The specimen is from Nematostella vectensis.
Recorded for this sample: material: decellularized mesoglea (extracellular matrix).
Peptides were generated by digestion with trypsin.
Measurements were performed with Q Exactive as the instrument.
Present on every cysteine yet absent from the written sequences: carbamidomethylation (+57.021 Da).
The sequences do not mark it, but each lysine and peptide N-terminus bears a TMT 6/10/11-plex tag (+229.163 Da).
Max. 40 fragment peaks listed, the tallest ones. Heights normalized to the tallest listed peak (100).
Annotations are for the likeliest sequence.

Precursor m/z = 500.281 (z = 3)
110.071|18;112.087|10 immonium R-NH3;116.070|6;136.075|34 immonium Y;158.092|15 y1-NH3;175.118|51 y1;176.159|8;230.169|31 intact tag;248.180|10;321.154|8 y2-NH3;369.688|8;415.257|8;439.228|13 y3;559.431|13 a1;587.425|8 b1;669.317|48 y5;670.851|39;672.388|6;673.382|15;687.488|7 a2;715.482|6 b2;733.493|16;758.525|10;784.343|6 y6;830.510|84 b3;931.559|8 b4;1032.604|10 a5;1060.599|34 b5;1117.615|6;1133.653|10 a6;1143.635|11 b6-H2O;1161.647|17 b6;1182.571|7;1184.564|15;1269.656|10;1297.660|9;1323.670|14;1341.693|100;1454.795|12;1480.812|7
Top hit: KQN[+0.9840]TETYR
Reliability: secure, 99%
Alternatives: n/a
Molecular formula: C59[13C]8H109N15[15N]2O21; Explained intensity: 57%; Protein: 14-3-3 domain-containing protein (NEMVEDRAFT_v1g184113, A7S0E0); Organism: Nematostella vectensis; Precursor neutral mass: 1497.821 Da; Order not fixed by the main ion series: none